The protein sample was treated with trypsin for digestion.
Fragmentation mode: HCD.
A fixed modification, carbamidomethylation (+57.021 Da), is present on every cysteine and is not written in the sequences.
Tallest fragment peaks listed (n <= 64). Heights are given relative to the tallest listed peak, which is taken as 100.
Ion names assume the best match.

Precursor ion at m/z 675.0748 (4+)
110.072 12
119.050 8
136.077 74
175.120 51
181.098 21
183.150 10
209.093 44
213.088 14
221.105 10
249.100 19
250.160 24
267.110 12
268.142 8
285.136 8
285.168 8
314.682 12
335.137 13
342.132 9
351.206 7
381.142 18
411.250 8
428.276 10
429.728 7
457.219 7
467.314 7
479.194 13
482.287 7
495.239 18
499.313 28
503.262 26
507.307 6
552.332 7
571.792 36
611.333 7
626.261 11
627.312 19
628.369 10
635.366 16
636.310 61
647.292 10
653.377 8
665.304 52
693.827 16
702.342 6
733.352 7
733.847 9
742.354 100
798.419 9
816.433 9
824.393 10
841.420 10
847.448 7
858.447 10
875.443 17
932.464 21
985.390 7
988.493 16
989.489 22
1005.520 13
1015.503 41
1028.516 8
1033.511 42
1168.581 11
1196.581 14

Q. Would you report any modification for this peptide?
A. No modification to report.

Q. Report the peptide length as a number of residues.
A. The peptide has 23 residues.

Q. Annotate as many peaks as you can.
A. y(12)(2+) = 742.354 | Imm-Y = 136.077 | y(10)(2+) = 636.310 | b(6)-H2O = 665.304 | y(1) = 175.120 | b(2)-H2O = 209.093 | b(10)-H2O = 1033.511 | y(9)(2+) = 571.792 | y(4) = 499.313 | y(8)(2+) = 503.262 | y(4)(2+) = 250.160 | b(9)-H2O = 932.464 | y(10)-H2O(2+) = 627.312 | int EH-H2O = 249.100 | b(4)-H2O = 381.142 | y(12)(3+) = 495.239 | b(8)-H2O = 875.443 | y(8)-NH3 = 988.493 | y(11)(2+) = 693.827 | int PD = 213.088 | b(11)-H2O = 1196.581 | y(8) = 1005.520 | int PDEH = 479.194 | y(5)(2+) = 314.682 | int EH = 267.110 | Imm-H = 110.072 | int PDEHF = 626.261 | y(3) = 428.276 | y(21)(3+) = 824.393 | y(7) = 858.447 | y(7)-NH3 = 841.420 | int PDE = 342.132 | y(12)-NH3(2+) = 733.847 | int HF = 285.136 | int QR = 285.168 | y(3)-NH3 = 411.250 | y(12)-H2O(2+) = 733.352 | int GDQR = 457.219 | y(7)(2+) = 429.728 | y(4)-NH3 = 482.287 | y(5)-NH3 = 611.333

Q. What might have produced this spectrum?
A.
1. EPGDQRPLGTYPDEHFTEEAPRR | 0.99